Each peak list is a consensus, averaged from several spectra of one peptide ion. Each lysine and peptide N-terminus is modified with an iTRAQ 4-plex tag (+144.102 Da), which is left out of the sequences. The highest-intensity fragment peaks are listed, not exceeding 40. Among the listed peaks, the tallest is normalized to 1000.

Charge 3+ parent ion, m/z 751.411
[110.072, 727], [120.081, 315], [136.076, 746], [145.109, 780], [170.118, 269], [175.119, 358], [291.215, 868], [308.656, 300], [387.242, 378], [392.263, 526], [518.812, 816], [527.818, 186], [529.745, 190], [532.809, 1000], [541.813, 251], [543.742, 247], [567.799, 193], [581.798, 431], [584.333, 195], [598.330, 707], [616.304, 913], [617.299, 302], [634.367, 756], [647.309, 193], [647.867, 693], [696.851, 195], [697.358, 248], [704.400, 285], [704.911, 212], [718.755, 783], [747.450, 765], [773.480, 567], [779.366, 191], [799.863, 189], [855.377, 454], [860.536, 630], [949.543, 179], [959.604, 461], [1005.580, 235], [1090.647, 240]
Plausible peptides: {"ISSKS(+79.97)PGHMVILNQTK": "favoured", "IS(+79.97)SKSPGHMVILNQTK": "outside chance", "ISS(+79.97)KSPGHMVILNQTK": "outside chance"}
Same sequence; the site is what is uncertain.
Species: Mus musculus
Peak annotations (first sequence):
- y1, 291.215
- y2, 392.263
- y4, 634.367
- y5, 747.450
- y6, 860.536
- y7, 959.604
- y8, 1090.647
- b8^2+, 581.798
- b10^2+, 696.851
- b5-H3PO4, 773.480
- b5-H3PO4^2+, 387.242
- b8-H3PO4^2+, 532.809
- b9-H3PO4^2+, 598.330
- b10-H3PO4^2+, 647.867
- b11-H3PO4^2+, 704.400
- parent-H3PO4^3+, 718.755
- imm(H), 110.072
- tag ion, 145.109
- b10^2+ isotope, 697.358
- b11-H3PO4^2+ isotope, 704.911

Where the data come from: The sample analysed here came from Mus musculus. The fragmentation method was HCD.